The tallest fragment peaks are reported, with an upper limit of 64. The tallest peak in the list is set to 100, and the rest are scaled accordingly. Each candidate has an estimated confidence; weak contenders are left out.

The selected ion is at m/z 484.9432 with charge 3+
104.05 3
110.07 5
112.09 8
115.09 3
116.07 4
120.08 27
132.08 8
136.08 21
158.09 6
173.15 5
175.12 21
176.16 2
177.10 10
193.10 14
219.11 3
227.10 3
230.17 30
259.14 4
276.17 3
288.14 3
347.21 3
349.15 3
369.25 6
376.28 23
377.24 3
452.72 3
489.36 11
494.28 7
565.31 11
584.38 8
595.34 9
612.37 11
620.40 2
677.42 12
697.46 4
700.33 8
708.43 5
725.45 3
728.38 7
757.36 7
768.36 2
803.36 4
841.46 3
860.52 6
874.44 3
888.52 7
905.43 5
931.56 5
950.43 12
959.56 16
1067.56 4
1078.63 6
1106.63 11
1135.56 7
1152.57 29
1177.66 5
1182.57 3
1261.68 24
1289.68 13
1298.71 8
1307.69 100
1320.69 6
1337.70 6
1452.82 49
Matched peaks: 175.12 (y(1)+) | 276.17 (y(2)+) | 347.21 (y(3)+) | 494.28 (y(4)+) | 565.31 (y(5)+) | 728.38 (y(6)+) | 841.46 (y(7)+) | 1067.56 (y(9)+) | 612.37 (b(3)+) | 725.45 (b(4)+) | 888.52 (b(5)+) | 959.56 (b(6)+) | 1106.63 (b(7)+) | 1177.66 (b(8)+) | 158.09 (y(1)-NH3+) | 259.14 (y(2)-NH3+) | 595.34 (b(3)-NH3+) | 708.43 (b(4)-NH3+) | 1261.68 (b(9)-NH3+) | 584.38 (a(3)+) | 697.46 (a(4)+) | 860.52 (a(5)+) | 931.56 (a(6)+) | 1078.63 (a(7)+) | 1452.82 (p+) | 112.09 (imm R-NH3) | 120.08 (imm F) | 136.08 (imm Y) | 230.17 (whole tag)
What it could be:
  [TMT6plex]-RPELYAFATR, near certain
Mods: a TMT 6/10/11-plex tag on the N-terminus | Molecular formula: C64[13C]4H106N17[15N]O17 | Mass error: -0.7 ppm | Bond coverage: 8 of 9 | Order taken from the database: P2-E3

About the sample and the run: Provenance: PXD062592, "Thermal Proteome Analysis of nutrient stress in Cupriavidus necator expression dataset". The sample was taken from Cupriavidus necator H16. Conditions of this sample: strain: H16; material: cells. Digested with trypsin. Instrument of acquisition: Q Exactive. Where isotope peaks gave a fragment's charge, it was converted to its singly charged m/z.